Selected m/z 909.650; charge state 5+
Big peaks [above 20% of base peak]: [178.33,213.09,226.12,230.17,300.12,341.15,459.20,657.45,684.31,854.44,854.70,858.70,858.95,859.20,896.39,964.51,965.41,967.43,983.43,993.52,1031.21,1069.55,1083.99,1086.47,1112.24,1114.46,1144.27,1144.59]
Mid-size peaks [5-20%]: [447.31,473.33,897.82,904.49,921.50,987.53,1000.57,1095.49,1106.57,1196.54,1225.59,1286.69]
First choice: [Acetyl]-MERPQPDSMPQDLSEALK[TMT6plex]EATK[TMT6plex]EVHTQAENAEFMR - possible
Marked peaks: 230.17 (tag ion) | 300.12 (int. PDS) | 341.15 (int. QPD) | 459.20 (b3) | 684.31 (b5) | 896.39 (b7) | 965.41 (b8-H2O) | 967.43 (y8) | 983.43 (b8) | 1086.47 (a9) | 1095.49 (y9) | 1114.46 (b9) | 1144.27 (y26+++) | 1196.54 (y10)

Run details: The biological source of the sample is Homo sapiens. Sample conditions: material: cultured cells. Proteolysis was carried out with trypsin. The spectra come from Orbitrap Fusion Lumos, and fragmentation was by HCD.